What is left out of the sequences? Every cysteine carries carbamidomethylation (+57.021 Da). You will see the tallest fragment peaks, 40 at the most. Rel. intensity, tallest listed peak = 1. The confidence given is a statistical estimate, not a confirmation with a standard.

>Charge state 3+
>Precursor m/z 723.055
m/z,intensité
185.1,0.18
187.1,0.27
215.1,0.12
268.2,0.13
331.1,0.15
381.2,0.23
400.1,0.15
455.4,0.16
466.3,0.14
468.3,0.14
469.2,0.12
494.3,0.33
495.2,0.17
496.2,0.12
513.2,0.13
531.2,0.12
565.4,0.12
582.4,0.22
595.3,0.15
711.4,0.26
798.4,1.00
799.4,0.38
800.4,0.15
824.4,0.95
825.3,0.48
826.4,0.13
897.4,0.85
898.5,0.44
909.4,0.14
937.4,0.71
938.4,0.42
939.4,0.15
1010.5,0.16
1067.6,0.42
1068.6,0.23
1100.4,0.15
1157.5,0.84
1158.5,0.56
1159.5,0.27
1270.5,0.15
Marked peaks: 268.2 = y2 | 381.2 = y3 | 468.3 = y4 | 582.4 = y5 | 711.4 = y6 | 798.4 = y7 | 400.1 = y7^2 | 897.4 = y8 | 1010.5 = y9 | 1067.6 = y10 | 494.3 = b5 | 595.3 = b6 | 824.4 = b9 | 937.4 = b10 | 1100.4 = b11 | 1157.5 = b12 | 1270.5 = b13 | 466.3 = a5 | 799.4 = y7 iso1 | 825.3 = b9 iso1 | 898.5 = y8 iso1 | 938.4 = b10 iso1 | 1068.6 = y10 iso1 | 1158.5 = b12 iso1
Ranked matches:
1) VGSHITGGDIYGIVSENSLIK[Label:13C(6)15N(2)] (confidence 0.99)
Protein match: V-type proton ATPase catalytic subunit A (ATP6V1A, P38606)
Residues: 143-163
Measured neutral mass: 2166.143 Da
Residues whose order the peaks leave open: V1-I5, G7-D9, I20-K21

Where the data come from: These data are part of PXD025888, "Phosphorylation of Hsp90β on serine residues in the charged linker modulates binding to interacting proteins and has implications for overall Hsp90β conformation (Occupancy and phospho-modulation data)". The sample was taken from Homo sapiens. Spectra were acquired on Orbitrap Fusion. Fragments were measured at unit resolution, so match them within 0.5 m/z.